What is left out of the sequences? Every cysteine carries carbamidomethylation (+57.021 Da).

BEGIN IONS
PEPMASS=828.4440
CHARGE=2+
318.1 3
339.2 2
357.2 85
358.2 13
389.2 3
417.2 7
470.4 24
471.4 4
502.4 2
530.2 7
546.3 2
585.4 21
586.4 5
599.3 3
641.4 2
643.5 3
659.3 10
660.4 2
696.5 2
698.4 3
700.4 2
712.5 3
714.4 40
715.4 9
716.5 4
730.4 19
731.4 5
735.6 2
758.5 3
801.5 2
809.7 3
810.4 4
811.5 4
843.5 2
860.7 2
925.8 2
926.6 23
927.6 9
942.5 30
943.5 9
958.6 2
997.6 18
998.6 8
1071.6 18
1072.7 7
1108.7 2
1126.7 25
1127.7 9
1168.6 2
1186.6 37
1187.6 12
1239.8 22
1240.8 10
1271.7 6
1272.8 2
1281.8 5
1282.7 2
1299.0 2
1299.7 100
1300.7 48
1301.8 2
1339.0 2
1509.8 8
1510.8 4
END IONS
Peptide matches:
- ADMVIEAVIEDIPLK - 99%
PTMs: none
Calculated monoisotopic mass: 1654.8852 Da
Bonds covered: 11 of 14
From protein: Uncharacterized protein (CHLRE_16g695050v5, A0A2K3CS97)
Protein positions: 390-404
Taxon: Chlamydomonas reinhardtii
Explained peaks: [(318.1, "b3"), (339.2, "y3-H2O"), (357.2, "y3"), (358.2, "y3 13C"), (389.2, "a4"), (417.2, "b4"), (470.4, "y4"), (471.4, "y4 13C"), (502.4, "a5"), (530.2, "b5"), (585.4, "y5"), (586.4, "y5 13C"), (641.4, "b6-H2O"), (659.3, "b6"), (660.4, "b6 13C"), (696.5, "y6-H2O"), (712.5, "b7-H2O"), (714.4, "y6"), (715.4, "y6 13C"), (730.4, "b7"), (731.4, "b7 13C"), (735.6, "y13(2+)"), (801.5, "a8"), (809.7, "y7-H2O"), (810.4, "y7-NH3"), (926.6, "y8"), (927.6, "y8 13C"), (942.5, "b9"), (943.5, "b9 13C"), (997.6, "y9"), (998.6, "y9 13C"), (1071.6, "b10"), (1072.7, "b10 13C"), (1108.7, "y10-H2O"), (1126.7, "y10"), (1127.7, "y10 13C"), (1168.6, "b11-H2O"), (1186.6, "b11"), (1187.6, "b11 13C"), (1239.8, "y11"), (1240.8, "y11 13C"), (1271.7, "a12"), (1281.8, "b12-H2O"), (1282.7, "b12-H2O 13C"), (1299.7, "b12"), (1300.7, "b12 13C"), (1339.0, "y12"), (1509.8, "b14"), (1510.8, "b14 13C")]

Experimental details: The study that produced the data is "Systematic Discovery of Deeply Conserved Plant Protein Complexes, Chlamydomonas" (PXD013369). Taxon: Chlamydomonas reinhardtii. Conditions of this sample: run type: fraction series; strain: UTEX 2337 (cell wall-less); material: whole cells; extract: nuclear extract (CelLytic PN kit); method: size exclusion fractionation (BioSep-SEC-s4000), Orbitrap Fusion; fraction: 34. Peptides were produced with trypsin as the protease. Fragment masses are of low resolution, good to about 0.5 m/z.